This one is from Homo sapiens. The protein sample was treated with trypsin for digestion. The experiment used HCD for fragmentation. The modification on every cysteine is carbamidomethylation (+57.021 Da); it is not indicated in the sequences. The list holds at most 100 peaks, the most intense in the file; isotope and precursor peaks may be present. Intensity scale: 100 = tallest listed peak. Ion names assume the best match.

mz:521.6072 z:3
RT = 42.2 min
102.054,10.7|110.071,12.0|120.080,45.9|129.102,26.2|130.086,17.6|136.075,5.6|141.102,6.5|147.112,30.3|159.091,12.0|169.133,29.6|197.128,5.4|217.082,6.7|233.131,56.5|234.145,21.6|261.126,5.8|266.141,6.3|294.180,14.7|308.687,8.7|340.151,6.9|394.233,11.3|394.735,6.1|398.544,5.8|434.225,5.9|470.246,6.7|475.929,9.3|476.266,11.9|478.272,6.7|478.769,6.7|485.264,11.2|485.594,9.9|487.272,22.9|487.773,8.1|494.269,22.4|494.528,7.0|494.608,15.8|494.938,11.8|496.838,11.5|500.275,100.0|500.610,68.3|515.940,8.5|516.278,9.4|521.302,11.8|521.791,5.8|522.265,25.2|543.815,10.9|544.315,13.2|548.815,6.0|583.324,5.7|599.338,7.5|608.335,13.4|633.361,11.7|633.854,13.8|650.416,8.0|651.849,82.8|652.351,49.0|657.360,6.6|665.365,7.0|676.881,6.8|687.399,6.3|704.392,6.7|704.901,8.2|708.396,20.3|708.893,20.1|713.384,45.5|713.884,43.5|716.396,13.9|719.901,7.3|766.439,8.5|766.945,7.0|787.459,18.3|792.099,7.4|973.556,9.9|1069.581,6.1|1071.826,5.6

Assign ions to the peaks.
ion	m/z
y1 +K	147.112
y2 +S	234.145
y6	787.459
y6(2+)	394.233
y7(2+) +W	487.272
y8(2+) +I	543.815
y9(2+) +E	608.335
y10(2+) +S	651.849
y11(2+) +L	708.396
b2 +M(ox)L	261.126
y1-H2O	129.102
y1-NH3	130.086
y7-H2O(2+)	478.272
y9-H2O(2+)	599.338
b2-CH4SO	197.128
a2	233.131
precursor-CH4SO(3+)	500.275
precursor-NH3(3+)	515.940
internal-SE	217.082
immonium E	102.054
immonium H	110.071
immonium F	120.080
immonium W	159.091
y6(2+) iso1	394.735
y7(2+) iso1	487.773
precursor-CH4SO(3+) iso1	500.610
precursor-NH3(3+) iso1	516.278
y8(2+) iso1	544.315
y10(2+) iso1	652.351
y11(2+) iso1	708.893

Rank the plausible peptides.
* M(ox)LSEIWHRFLSK: 0.99

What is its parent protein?
GTPase IMAP family member 7 (GIMAP7, Q8NHV1), residues 283 to 294.

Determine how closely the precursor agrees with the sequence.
-5.0 ppm, based on a calculated m/z of 521.6098.

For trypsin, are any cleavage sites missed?
1 (after R8).